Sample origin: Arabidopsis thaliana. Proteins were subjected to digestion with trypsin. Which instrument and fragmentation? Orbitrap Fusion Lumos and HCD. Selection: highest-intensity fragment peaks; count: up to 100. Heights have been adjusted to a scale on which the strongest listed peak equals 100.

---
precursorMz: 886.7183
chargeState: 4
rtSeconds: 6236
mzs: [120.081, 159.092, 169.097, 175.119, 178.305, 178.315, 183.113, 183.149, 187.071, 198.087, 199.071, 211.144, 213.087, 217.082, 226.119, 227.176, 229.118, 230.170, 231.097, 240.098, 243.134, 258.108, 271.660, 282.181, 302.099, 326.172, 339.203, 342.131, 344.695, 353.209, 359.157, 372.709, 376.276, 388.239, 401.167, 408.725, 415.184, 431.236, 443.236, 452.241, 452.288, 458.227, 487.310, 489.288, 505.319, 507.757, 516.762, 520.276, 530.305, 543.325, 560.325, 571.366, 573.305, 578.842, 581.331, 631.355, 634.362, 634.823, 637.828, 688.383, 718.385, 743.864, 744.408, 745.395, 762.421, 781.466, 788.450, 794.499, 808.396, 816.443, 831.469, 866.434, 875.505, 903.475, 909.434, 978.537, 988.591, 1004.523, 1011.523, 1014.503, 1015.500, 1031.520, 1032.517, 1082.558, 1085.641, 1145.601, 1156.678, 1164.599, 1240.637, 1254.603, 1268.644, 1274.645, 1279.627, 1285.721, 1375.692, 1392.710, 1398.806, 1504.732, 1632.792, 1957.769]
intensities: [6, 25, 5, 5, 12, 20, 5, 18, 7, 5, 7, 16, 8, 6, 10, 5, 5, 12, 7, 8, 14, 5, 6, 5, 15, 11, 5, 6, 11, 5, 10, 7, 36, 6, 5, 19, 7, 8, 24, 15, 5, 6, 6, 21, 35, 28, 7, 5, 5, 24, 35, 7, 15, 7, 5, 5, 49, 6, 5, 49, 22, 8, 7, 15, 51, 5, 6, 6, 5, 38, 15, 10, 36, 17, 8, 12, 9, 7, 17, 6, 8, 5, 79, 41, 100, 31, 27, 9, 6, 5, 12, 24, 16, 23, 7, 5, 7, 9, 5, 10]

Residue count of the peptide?
28 residues in total.

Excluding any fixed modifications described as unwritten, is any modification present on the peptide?
Yes: a TMT 6/10/11-plex tag on the N-terminus and a TMT 6/10/11-plex tag on K28.

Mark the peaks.
y1: 376.276
y2: 505.319
y3: 634.362
y4: 762.421
y5: 875.505
y6: 988.591
y7: 1085.641
y7 2+: 543.325
y8: 1156.678
y8 2+: 578.842
y9: 1285.721
y10: 1398.806
b2: 388.239
b3: 489.288
b4: 560.325
b5: 688.383
b6: 816.443
b7: 903.475
b8: 1032.517
b9: 1145.601
b10: 1274.645
b11: 1375.692
b12: 1504.732
b13: 1632.792
y2-H2O: 487.310
y4-H2O: 744.408
y4-NH3: 745.395
y4-H2O 2+: 372.709
b8-H2O: 1014.503
b8-NH3: 1015.500
a6: 788.450
a8: 1004.523
internal AP: 169.097
internal PL-CO: 183.149
internal GE: 187.071
internal SE-H2O: 199.071
internal PL: 211.144
internal ET-H2O: 213.087
internal SE: 217.082
internal LL: 227.176
internal DL: 229.118
internal ET: 231.097
internal EQ-H2O: 240.098
internal EI: 243.134
internal EQ: 258.108
internal APL: 282.181
internal GED: 302.099
internal TEQ: 359.157
internal VGED: 401.167
internal GEDL: 415.184
internal PLLQ: 452.288
internal QSEI: 458.227
internal PLLQE: 581.331
intact tag: 230.170

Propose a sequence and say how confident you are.
(tmt)-SATAQQSEIETEQVGEDLLEAPLLQEEK(tmt), probability 99%